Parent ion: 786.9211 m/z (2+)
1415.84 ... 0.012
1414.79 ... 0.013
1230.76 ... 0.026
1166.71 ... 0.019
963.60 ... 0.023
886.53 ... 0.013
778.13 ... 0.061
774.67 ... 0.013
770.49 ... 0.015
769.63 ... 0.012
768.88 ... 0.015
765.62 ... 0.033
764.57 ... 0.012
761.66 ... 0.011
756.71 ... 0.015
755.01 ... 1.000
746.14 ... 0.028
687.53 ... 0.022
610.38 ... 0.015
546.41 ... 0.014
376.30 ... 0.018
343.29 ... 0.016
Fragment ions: 376.30 -> y1; 610.38 -> y3; 1230.76 -> y8; 343.29 -> b1; 687.53 -> b4; 963.60 -> b6; 778.13 -> prec-H2O²⁺
Best match: [TMT6plex]-ISQEFESM[Oxidation]K[TMT6plex] 90%
Elemental formula: C63[13C]8H115N13[15N]2O22S
Error: +0.4 ppm
Taxon: Homo sapiens
Observed mass: 1571.828 Da
Stretches of unproven order: S2-E4, F5-E6, S7-M8

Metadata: The biological material was derived from Homo sapiens. Recorded for this sample: run type: fraction series; strain: Jurkat; material: cells; health: T-cell acute lymphoblastic leukemia cell line; time: 4 hours; tmt channels: vehicle (DMSO) x3, ALV1 1 µM, ALV2 1 µM; fraction: 18. The digest was prepared with trypsin. Note that the data were acquired on Orbitrap Fusion Lumos with CID fragmentation. Fragment tolerance: 0.5 m/z.